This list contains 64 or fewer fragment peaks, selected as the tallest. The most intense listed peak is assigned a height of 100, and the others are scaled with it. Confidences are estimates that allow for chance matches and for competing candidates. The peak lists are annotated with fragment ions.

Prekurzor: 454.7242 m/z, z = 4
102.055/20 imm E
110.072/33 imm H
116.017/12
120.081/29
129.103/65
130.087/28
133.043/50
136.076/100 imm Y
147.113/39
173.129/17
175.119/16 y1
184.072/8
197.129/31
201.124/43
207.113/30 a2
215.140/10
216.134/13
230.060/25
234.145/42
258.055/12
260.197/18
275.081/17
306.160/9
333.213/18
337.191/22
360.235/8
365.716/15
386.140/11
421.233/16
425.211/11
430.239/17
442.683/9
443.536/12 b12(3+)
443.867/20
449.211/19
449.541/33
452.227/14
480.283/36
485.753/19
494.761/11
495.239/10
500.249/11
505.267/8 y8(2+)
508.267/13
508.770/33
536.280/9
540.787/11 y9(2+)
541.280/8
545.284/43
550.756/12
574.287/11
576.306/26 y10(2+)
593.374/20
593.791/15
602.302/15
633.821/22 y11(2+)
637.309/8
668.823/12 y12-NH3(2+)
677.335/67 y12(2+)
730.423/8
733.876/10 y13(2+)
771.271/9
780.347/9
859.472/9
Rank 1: YADLSDAANRNHEALR
Confidence: secure, 99%
Elemental formula: C75H118N26O27
Mass error: +0.9 ppm
Intensity explained: 27%
Bond coverage: 8 of 15
Protein's organism: Mus musculus
Order not shown by the fragments: Y1-D3, N9-H12, E13-L15
Likely interfering peptide: C(+57.02)NTEEHIFVSK [z=3] - y1 at 147.113, y2 at 234.145, b2 at 275.081, y3 at 333.213, y4 at 480.283, y6 at 730.423, b6 at 771.271, y7 at 859.472

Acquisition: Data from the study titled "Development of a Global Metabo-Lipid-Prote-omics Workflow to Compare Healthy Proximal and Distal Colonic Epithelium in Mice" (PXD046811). Taxon: Mus musculus. Conditions of this sample: genotype: wild type; health: healthy. Peptides were generated by digestion with trypsin. These are HCD spectra acquired on Q Exactive HF-X.